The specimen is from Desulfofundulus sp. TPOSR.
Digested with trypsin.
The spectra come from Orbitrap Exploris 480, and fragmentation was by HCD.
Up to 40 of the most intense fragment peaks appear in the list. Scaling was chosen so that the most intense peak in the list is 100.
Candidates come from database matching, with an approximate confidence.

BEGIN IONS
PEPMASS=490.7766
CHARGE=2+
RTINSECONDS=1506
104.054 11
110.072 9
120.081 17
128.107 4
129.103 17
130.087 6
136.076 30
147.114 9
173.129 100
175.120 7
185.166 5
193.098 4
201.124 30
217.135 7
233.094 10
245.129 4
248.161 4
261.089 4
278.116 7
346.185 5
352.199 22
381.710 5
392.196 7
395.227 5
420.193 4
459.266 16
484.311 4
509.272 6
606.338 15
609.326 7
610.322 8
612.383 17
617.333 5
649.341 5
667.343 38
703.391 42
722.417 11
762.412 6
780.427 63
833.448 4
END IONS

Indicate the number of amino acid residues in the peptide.
It has 9 residues.

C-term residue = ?
That is lysine (K).

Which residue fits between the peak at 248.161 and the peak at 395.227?
The step is 147.066; phenylalanine (F) has residue mass 147.068 and matches it.

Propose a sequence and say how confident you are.
SILGTNFTK
Assignment confidence: firm, 99%
Competing matches: none in contention

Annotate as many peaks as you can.
120.081 (immonium F), 129.103 (y1-H2O), 130.087 (y1-NH3), 147.114 (y1), 173.129 (a2), 201.124 (b2), 248.161 (y2), 381.710 (y7-H2O++), 395.227 (y3), 420.193 (internal-GTNF), 509.272 (y4), 610.322 (y5), 667.343 (y6), 762.412 (y7-H2O), 780.427 (y7)
Likely interfering peptide: YNPFLNGR (2+, m/z 490.75): 175.120 (y1), 278.116 (b2), 346.185 (y3), 459.266 (y4), 606.338 (y5), 703.391 (y6)